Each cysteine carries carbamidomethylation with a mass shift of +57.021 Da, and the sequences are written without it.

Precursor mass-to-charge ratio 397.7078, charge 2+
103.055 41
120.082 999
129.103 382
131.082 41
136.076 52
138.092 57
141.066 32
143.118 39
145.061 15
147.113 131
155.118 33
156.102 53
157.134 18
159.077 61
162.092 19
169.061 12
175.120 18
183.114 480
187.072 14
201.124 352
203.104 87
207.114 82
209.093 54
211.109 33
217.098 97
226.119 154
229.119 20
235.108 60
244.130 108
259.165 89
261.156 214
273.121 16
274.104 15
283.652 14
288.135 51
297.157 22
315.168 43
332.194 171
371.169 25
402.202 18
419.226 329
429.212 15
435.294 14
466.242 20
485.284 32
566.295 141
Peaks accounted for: 147.113 (y1 +K), 261.156 (y2 +N), 332.194 (y3 +A), 419.226 (y4 +S), 566.295 (y5 +F), 283.652 (y5++), 229.119 (b2 +EV), 129.103 (y1-H2O), 244.130 (y2-NH3), 315.168 (y3-NH3), 402.202 (y4-NH3), 211.109 (b2-H2O), 201.124 (a2), 131.082 (internal-SA-CO), 141.066 (internal-SA-H2O), 159.077 (internal-SA), 207.114 (internal-FS-CO), 217.098 (internal-FS-H2O), 235.108 (internal-FS), 273.121 (internal-SAN), 120.082 (imm(F))
ID: EVFSANK
Match confidence: 99%
Competing matches: none
Modifications: none; Elemental formula: C35H55N9O12; Monoisotopic mass: 793.3970 Da; Precursor mass error: +5.1 ppm; Share of listed intensity explained: 70%; Bonds covered: 5 of 6; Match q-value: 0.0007; Neutral mass: 793.401 Da

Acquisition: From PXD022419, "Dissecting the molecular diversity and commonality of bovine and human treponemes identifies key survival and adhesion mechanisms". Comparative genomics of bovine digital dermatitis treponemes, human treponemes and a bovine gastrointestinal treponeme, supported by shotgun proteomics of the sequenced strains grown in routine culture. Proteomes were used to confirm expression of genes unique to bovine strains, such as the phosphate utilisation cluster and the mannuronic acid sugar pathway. Experimental condition: material: cell pellet. Proteins were proteolysed with trypsin. Note that the instrument was Q Exactive.